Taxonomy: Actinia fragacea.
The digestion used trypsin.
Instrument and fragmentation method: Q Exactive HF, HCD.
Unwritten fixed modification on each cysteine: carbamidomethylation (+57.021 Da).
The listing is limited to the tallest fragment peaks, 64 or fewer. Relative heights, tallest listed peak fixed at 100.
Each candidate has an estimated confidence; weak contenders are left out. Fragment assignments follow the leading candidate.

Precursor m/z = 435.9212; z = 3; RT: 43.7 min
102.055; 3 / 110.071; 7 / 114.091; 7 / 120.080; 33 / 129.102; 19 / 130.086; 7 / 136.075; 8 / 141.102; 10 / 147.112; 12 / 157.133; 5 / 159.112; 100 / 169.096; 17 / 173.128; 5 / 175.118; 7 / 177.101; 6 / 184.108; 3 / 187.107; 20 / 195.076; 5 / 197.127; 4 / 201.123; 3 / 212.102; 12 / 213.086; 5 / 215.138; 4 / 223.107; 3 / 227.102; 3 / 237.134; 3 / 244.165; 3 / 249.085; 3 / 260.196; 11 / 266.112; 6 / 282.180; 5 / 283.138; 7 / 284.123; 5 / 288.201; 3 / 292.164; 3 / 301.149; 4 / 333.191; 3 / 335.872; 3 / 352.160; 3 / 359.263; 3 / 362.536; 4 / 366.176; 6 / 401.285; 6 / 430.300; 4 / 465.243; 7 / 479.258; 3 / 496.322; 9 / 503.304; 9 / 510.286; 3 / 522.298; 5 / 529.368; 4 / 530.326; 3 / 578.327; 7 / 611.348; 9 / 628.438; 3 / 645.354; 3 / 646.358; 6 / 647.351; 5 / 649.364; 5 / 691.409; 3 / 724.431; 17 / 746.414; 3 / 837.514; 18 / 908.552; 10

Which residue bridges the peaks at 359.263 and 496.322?
The step is 137.059; histidine (H) has residue mass 137.059 and matches it.

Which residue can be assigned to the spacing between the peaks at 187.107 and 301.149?
Observed 114.042, residue mass 114.043, matched to asparagine (N).

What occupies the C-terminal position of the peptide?
Lysine, symbol K.

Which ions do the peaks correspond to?
y1 +K at 147.112; y2 +L at 260.196; y3 +V at 359.263; y4 +H at 496.322; y5 +D at 611.348; y6 +L at 724.431; y7 +I at 837.514; y8 +A at 908.552; y9++ +P at 503.304; y9+++ at 335.872; b2 +SV at 187.107; b3 +N at 301.149; y1-H2O at 129.102; y1-NH3 at 130.086; b2-H2O at 169.096; b3-H2O at 283.138; b3-NH3 at 284.123; b9-H2O++ at 465.243; a2 at 159.112; int(NP-CO) at 184.108; int(NP) at 212.102; int(HV) at 237.134; int(PAI) at 282.180; int(DHV) at 352.160; int(LDH) at 366.176; int(ILDH) at 479.258; int(PAILD) at 510.286; int(PAILDH) at 647.351; imm. H at 110.071

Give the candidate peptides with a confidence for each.
SVNPAILDHVLK, firm